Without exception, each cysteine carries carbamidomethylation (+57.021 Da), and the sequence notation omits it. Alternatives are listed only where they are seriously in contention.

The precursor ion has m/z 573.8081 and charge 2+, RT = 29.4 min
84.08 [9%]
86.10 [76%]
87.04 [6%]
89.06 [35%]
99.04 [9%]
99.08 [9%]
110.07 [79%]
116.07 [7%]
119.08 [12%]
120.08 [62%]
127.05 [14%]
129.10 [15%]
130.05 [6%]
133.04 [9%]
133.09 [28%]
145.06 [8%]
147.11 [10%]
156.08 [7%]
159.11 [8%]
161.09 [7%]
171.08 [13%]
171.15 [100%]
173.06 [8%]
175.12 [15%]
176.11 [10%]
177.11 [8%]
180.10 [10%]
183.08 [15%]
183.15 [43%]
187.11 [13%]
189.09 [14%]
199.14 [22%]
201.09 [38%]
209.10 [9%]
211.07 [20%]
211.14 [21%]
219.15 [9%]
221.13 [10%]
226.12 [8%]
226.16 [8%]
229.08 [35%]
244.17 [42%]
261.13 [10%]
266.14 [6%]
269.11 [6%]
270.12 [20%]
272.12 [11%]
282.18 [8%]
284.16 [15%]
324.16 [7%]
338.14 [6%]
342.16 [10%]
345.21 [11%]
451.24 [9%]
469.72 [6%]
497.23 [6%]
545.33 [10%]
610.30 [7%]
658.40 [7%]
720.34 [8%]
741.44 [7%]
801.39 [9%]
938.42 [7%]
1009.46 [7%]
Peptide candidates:
1) [Acetyl]-DALM[Oxidation]ISLTPK (confidence 0.55)
2) something else (confidence 0.45)
Neutral mass: 1145.602 Da
Ions assigned:
84.08 [9%] = K-NH3 immonium
86.10 [76%] = L/I immonium
87.04 [6%] = unknown
89.06 [35%] = unknown
99.04 [9%] = unknown
99.08 [9%] = unknown
110.07 [79%] = unknown
116.07 [7%] = unknown
119.08 [12%] = unknown
120.08 [62%] = unknown
127.05 [14%] = unknown
129.10 [15%] = y1-H2O
130.05 [6%] = a1
133.04 [9%] = unknown
133.09 [28%] = unknown
145.06 [8%] = unknown
147.11 [10%] = y1
156.08 [7%] = unknown
159.11 [8%] = unknown
161.09 [7%] = unknown
171.08 [13%] = unknown
171.15 [100%] = unknown
173.06 [8%] = unknown
175.12 [15%] = unknown
176.11 [10%] = unknown
177.11 [8%] = unknown
180.10 [10%] = unknown
183.08 [15%] = unknown
183.15 [43%] = unknown
187.11 [13%] = unknown
189.09 [14%] = unknown
199.14 [22%] = unknown
201.09 [38%] = a2
209.10 [9%] = unknown
211.07 [20%] = b2-H2O
211.14 [21%] = unknown
219.15 [9%] = unknown
221.13 [10%] = unknown
226.12 [8%] = unknown
226.16 [8%] = y2-H2O
229.08 [35%] = b2
244.17 [42%] = y2
261.13 [10%] = unknown
266.14 [6%] = unknown
269.11 [6%] = unknown
270.12 [20%] = unknown
272.12 [11%] = unknown
282.18 [8%] = unknown
284.16 [15%] = unknown
324.16 [7%] = b3-H2O
338.14 [6%] = unknown
342.16 [10%] = b3
345.21 [11%] = y3
451.24 [9%] = unknown
469.72 [6%] = unknown
497.23 [6%] = unknown
545.33 [10%] = y5
610.30 [7%] = unknown
658.40 [7%] = y6
720.34 [8%] = unknown
741.44 [7%] = unknown
801.39 [9%] = unknown
938.42 [7%] = unknown
1009.46 [7%] = unknown

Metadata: Sample species: Mus musculus. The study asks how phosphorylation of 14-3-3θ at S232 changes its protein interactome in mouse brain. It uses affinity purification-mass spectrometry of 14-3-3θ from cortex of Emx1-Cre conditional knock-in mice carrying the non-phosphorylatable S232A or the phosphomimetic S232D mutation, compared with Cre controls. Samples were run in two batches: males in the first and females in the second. Conditions of this sample: material: cerebral cortex; genotype: 14-3-3θ S232A knock-in; sex: male; time: 3 months of age; extract: anti-14-3-3θ immunoprecipitation. Peptides were generated by digestion with trypsin. Fragmentation was carried out by HCD, with LTQ Orbitrap Velos as the instrument.